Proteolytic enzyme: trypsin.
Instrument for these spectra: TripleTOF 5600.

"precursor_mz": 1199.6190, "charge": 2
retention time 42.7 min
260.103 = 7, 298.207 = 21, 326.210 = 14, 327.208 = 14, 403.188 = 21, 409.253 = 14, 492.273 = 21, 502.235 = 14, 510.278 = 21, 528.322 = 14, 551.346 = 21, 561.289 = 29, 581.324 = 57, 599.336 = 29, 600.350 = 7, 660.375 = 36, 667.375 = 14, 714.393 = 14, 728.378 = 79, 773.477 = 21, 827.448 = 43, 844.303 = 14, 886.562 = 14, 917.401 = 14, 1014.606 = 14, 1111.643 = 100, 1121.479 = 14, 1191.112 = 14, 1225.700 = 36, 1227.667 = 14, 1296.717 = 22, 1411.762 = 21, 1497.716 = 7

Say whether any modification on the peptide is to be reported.
Yes; acetylation on the N-terminus and carbamidomethylation on C9.

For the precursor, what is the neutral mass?
In daltons, 2397.223, from (m/z − 1.00728) × 2.

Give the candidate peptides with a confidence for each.
(ac)-ALVTTAEVC(cam)DANPQLIVSGELR (very strong)

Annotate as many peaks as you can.
298.21 is a3, 326.21 is b3, 561.29 is y5, 581.32 is b6-H2O, 599.34 is b6, 660.38 is y6, 728.38 is b7, 827.45 is b8, 1014.61 is y9, 1111.64 is y10, 1191.11 is precursor-NH3 2+, 1225.70 is y11, 1296.72 is y12, 1411.76 is y13